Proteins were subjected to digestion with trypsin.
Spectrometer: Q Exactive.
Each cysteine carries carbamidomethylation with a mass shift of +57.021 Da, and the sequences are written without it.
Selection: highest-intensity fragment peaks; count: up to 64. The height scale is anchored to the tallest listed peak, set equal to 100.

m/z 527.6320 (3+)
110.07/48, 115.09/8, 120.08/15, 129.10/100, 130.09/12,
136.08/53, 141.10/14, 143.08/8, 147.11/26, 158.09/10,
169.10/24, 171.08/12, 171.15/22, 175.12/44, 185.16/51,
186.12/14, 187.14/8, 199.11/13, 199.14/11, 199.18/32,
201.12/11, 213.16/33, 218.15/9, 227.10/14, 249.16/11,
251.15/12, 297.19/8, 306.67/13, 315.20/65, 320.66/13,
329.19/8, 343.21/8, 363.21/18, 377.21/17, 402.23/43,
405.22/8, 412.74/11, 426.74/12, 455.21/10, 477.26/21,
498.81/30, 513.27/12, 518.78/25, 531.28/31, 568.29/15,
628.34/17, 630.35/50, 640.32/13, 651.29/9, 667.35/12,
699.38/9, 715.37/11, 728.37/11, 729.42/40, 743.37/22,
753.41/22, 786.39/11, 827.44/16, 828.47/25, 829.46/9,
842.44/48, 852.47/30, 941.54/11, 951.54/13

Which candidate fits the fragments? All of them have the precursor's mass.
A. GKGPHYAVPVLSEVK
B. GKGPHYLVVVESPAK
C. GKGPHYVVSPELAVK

B
The b and y ions that match come to 5 for A, 17 for B and 5 for C.

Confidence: 0.99
Annotated peaks:
  147.11 y1
  218.15 y2
  315.20 y3
  402.23 y4
  531.28 y5
  630.35 y6
  729.42 y7
  828.47 y8
  186.12 b2
  477.26 b5
  640.32 b6
  320.66 b6++
  753.41 b7
  377.21 b7++
  852.47 b8
  426.74 b8++
  951.54 b9
  129.10 y1-H2O
  130.09 y1-NH3
  201.12 y2-NH3
  297.19 y3-H2O
  513.27 y5-H2O
  169.10 b2-NH3
  171.15 VV-CO internal
  185.16 LV-CO internal
  199.14 VV internal
  213.16 LV internal
  455.21 GPHY internal
  110.07 immonium H
  136.08 immonium Y